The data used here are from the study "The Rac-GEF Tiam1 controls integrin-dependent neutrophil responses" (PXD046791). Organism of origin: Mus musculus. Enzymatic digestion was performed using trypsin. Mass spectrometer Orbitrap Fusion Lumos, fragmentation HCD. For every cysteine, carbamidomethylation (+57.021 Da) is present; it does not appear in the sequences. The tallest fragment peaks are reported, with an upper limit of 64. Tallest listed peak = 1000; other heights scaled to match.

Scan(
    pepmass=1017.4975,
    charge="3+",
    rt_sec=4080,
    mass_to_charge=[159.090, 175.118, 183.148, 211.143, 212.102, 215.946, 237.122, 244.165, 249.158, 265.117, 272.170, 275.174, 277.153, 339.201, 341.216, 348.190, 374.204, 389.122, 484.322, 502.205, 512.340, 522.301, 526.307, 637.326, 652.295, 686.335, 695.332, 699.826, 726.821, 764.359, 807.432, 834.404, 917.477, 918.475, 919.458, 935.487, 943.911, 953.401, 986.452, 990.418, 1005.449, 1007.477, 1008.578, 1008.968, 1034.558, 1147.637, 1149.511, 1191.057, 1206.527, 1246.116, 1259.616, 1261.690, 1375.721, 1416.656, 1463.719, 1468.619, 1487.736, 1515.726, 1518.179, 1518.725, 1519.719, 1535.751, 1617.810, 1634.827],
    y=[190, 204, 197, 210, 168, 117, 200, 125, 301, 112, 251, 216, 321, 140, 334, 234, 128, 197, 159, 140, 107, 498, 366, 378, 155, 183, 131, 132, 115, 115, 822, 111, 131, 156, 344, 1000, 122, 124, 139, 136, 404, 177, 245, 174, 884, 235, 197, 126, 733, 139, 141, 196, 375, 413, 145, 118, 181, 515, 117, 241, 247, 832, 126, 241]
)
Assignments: y1 +R at 175.118, y4 +SFI at 522.301, y5 +D at 637.326, y7 +GI at 807.432, y8 +Q at 935.487, y9 +V at 1034.558, y10 +L at 1147.637, y11 +N at 1261.690, y12 +N at 1375.721, y13 +C at 1535.751, y14 +V at 1634.827, b5 at 526.307, b6 +C at 686.335, b9 +FGD at 1005.449, b11 +SG at 1149.511, b12 +G at 1206.527, b13(2+) +P at 652.295, b14 +L at 1416.656, b15 +V at 1515.726, b19(2+) at 1008.968, y8-H2O at 917.477, y8-NH3 at 918.475, y13-NH3 at 1518.725, y14-NH3 at 1617.810, b14-H2O(2+) at 699.826, b18-NH3(2+) at 943.911, a15 at 1487.736, internal-PL-CO at 183.148, internal-PL at 211.143, internal-GGP at 212.102, internal-LVQ at 341.216, internal-SFI at 348.190, internal-CNN at 389.122, internal-CNNL at 502.205, y13-NH3+i at 1519.719
Potential peptides: {"RQAGICFGDSGGPLVCNNLVQGIDSFIR": "99%"}
PTMs: only the fixed ones
Chemical formula: C130H208N40O41S2
Calculated monoisotopic mass: 3049.4862 Da
Precursor mass error: -5.1 ppm
Intensity explained: 71%
Bond coverage: 17 of 27
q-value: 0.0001
Taxon: Mus musculus
Residues whose order the peaks leave open: R1-I5, F7-D9, S10-G11, G22-I23, S25-I27